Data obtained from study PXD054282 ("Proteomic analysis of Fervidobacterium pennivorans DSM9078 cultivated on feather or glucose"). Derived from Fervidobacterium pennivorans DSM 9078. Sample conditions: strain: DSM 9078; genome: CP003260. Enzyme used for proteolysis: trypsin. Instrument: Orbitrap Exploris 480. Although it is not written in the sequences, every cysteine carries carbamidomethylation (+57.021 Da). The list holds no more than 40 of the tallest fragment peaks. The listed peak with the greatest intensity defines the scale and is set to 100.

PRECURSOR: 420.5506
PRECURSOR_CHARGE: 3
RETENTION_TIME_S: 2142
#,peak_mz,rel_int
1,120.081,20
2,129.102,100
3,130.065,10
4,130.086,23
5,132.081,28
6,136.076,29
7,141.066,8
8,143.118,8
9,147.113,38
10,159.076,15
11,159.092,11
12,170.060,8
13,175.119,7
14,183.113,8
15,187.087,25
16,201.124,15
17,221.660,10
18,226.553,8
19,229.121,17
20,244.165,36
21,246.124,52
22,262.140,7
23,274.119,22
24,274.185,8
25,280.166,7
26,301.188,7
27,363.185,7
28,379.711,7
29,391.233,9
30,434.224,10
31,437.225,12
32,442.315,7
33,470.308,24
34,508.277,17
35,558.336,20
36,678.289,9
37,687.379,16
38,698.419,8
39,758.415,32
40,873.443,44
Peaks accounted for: 147.113 -> y1 +K, 301.188 -> y3 +PG, 558.336 -> y5 +TR, 687.379 -> y6 +E, 758.415 -> y7 +A, 379.711 -> y7++, 873.443 -> y8 +D, 437.225 -> y8++, 274.119 -> b2 +SW, 129.102 -> y1-H2O, 130.086 -> y1-NH3, 246.124 -> a2, 159.092 -> imm W
Candidate peptides:
1) SWIDAETRPGK (confident)
PTMs: none
Molecular formula: C55H86N16O18
Calculated mass: 1258.6306 Da
Error: -0.5 ppm
Matched intensity: 51%
Bond coverage: 7 of 10
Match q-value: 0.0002
From protein: Oligoendopeptidase, pepF/M3 family (Ferpe_1906, H9UEL2)
Species: Fervidobacterium pennivorans
Precursor neutral mass: 1258.630 Da
Order not fixed by the main ion series: S1-W2, T7-R8, P9-G10
Likely interfering peptide: LRTVLDEATDK, 3+, precursor 420.90. Ions: 262.140 -> y2, 363.185 -> y3, 434.224 -> y4, 470.308 -> b4, 698.419 -> b6